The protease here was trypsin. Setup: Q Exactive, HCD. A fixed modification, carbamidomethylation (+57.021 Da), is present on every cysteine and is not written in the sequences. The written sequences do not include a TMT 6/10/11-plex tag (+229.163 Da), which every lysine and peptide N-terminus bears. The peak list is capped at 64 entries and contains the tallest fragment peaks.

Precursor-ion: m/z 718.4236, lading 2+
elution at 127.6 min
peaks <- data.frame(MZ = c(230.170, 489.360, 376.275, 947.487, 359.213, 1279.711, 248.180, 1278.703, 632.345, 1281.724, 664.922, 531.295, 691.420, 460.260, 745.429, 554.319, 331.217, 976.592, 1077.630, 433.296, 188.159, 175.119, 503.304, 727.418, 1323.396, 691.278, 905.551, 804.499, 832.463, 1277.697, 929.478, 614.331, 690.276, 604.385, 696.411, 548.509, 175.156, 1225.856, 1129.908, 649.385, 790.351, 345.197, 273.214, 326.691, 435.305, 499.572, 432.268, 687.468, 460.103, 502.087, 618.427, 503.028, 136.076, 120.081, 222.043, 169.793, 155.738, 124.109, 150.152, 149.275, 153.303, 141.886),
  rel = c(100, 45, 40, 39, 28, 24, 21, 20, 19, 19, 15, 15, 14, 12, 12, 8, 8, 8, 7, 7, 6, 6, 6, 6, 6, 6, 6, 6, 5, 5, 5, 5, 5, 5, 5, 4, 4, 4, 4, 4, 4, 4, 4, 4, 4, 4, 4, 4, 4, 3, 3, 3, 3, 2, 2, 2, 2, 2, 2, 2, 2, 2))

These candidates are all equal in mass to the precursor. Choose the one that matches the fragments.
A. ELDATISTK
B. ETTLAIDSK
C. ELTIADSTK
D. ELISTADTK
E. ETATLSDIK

The answer is ETATLSDIK, option E.

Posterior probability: 99%
Annotation:
  230.170 intact tag
  331.217 a1
  359.213 b1
  376.275 y1
  432.268 a2
  460.260 b2
  489.360 y2
  503.304 a3
  531.295 b3
  604.385 y3
  614.331 b4-H2O
  632.345 b4
  691.420 y4
  727.418 b5-H2O
  745.429 b5
  804.499 y5
  832.463 b6
  905.551 y6
  929.478 b7-H2O
  947.487 b7
  976.592 y7
  1077.630 y8